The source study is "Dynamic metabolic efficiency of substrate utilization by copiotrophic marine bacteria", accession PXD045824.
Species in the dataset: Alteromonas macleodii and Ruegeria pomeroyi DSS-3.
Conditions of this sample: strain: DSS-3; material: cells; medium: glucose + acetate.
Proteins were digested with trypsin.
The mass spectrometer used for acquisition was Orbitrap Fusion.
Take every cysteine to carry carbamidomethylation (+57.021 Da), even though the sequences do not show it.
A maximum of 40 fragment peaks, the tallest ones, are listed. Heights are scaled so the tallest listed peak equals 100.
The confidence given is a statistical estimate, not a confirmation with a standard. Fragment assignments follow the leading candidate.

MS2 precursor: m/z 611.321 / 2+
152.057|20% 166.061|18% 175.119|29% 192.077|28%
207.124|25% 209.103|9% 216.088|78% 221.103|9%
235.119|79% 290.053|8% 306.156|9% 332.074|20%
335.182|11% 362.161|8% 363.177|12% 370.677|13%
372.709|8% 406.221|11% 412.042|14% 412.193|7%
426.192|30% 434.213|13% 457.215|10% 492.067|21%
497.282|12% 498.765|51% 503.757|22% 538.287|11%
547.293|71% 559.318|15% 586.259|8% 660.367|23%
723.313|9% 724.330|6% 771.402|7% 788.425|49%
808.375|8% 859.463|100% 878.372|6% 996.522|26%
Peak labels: 859.463 = y8, 235.119 = int PH, 547.293 = y10²⁺, 498.765 = y9²⁺, 788.425 = y7, 175.119 = y1, 996.522 = y9, 207.124 = int PH-CO, 660.367 = y6, 559.318 = y5, 434.213 = b5, 363.177 = b4, 335.182 = a4, 406.221 = a5, 538.287 = y10-H2O²⁺, 209.103 = int HA, 306.156 = int APH, 771.402 = y7-NH3
Sequences that fit:
- GAPHAQTAAIER: 99%
Mods: none
Elemental formula: C51H84N18O17
Explained intensity: 60%
Backbone bonds with an ion: 7 of 11